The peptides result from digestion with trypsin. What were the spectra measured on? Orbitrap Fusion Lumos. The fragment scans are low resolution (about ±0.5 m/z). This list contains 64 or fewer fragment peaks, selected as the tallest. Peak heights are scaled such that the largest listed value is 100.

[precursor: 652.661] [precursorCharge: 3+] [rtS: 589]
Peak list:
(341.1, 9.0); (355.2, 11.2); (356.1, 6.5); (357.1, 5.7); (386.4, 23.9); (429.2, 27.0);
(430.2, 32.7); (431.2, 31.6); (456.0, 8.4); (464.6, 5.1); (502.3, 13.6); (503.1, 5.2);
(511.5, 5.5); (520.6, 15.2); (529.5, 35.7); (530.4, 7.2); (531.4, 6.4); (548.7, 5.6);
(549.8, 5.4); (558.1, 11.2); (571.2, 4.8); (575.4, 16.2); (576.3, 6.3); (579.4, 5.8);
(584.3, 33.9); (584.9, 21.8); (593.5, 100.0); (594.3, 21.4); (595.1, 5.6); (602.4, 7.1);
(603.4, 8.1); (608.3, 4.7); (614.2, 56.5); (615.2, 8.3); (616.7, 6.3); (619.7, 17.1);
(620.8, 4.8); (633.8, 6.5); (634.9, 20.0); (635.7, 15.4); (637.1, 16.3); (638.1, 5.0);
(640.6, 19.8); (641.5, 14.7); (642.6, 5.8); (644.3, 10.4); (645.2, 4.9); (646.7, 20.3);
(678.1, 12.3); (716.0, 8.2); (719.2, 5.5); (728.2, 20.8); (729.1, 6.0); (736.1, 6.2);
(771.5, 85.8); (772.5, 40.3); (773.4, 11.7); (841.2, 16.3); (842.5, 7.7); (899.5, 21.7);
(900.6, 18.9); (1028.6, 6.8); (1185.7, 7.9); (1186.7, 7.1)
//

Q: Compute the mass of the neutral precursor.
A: The calculation (m/z − 1.00728) × 3 returns 1954.961 Da.

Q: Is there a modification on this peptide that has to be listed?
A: No, none to report.

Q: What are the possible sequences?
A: RKESTPGTAEGAPATPEEK, probability 99%

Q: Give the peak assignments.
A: 502.3 is y4, 603.4 is y5, 771.5 is y7, 842.5 is y8, 899.5 is y9, 1028.6 is y10, 678.1 is y14++, 602.4 is b5, 429.2 is b8++, 529.5 is b10++, 558.1 is b11++, 1185.7 is b12, 593.5 is b12++, 841.2 is b17++, 456.0 is b9-H2O++, 386.4 is y7++ or a3, 584.3 is b5-H2O or b12-H2O++, 728.2 is b15++ or y15++, 646.7 is precursor-H2O+++, 503.1 is y4 13C, 772.5 is y7 13C, 1186.7 is b12 13C

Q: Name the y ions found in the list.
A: y4, y5, y7, y8, y9, y10 and y14.